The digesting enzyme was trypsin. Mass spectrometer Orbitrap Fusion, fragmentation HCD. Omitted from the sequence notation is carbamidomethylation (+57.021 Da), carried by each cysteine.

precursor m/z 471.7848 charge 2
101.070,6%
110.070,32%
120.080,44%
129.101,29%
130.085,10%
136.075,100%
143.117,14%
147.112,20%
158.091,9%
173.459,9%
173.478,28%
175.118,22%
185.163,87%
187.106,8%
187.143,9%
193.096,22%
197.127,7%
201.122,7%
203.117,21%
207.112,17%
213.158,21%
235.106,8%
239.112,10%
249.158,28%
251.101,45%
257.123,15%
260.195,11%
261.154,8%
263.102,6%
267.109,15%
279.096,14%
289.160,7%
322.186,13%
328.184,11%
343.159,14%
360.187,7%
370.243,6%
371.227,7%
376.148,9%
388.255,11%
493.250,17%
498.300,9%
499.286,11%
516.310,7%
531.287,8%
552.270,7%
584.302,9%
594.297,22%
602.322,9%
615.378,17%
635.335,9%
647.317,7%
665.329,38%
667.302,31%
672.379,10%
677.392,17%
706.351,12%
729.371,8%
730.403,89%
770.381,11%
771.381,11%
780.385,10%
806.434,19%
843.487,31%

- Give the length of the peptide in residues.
  Its length is 8 residues.

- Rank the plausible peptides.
  VLDVQQIK (confidence 0.99)

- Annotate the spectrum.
  101.07 (immonium Q); 129.10 (y1-H2O); 130.09 (y1-NH3); 147.11 (y1); 185.16 (a2); 213.16 (b2); 260.20 (y2); 328.18 (b3); 343.16 (int(DVQ)); 370.24 (y3-H2O); 371.23 (y3-NH3); 388.26 (y3); 498.30 (y4-H2O); 499.29 (y4-NH3); 516.31 (y4); 615.38 (y5); 730.40 (y6); 843.49 (y7)

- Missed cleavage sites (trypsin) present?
  No.

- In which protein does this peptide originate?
  Synembryn (H4Q32_018619, A0ABQ8LDB1), residues 906 to 913.